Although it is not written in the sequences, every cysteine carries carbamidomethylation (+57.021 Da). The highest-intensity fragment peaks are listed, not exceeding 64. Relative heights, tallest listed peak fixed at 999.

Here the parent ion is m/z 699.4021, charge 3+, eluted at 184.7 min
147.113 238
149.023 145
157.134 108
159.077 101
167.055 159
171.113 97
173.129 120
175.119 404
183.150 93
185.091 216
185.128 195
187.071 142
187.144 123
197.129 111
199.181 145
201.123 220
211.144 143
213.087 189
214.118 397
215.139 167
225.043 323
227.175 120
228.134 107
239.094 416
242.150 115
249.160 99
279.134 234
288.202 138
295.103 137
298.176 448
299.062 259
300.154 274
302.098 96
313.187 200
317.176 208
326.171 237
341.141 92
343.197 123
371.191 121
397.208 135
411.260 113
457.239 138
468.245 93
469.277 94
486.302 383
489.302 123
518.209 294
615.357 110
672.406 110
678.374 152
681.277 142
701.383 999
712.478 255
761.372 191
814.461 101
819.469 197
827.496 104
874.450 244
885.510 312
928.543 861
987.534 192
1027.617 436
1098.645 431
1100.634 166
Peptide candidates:
* VNVTAAITLTNLAIPDLAASK (good, 90%)
Theoretical neutral mass: 2095.1889 Da; Mass error: -2.1 ppm; Backbone bonds with an ion: 7 of 20; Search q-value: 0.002; Precursor neutral mass: 2095.184 Da; Residues the ladder does not order: V1-N2, T4-L12, P15-D16, L17-S20
Explained peaks:
- y1, 147.113
- b2, 214.118
- b3, 313.187
- b4-NH3, 397.208
- b5-NH3, 468.245
- y5, 489.302
- y7, 701.383
- y8, 814.461
- y9, 885.510

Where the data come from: The sample analysed here came from Schistosoma mansoni. Recorded for this sample: material: male head; time: adult, 45 days after mouse infection; sex: male. Digestion was done with trypsin.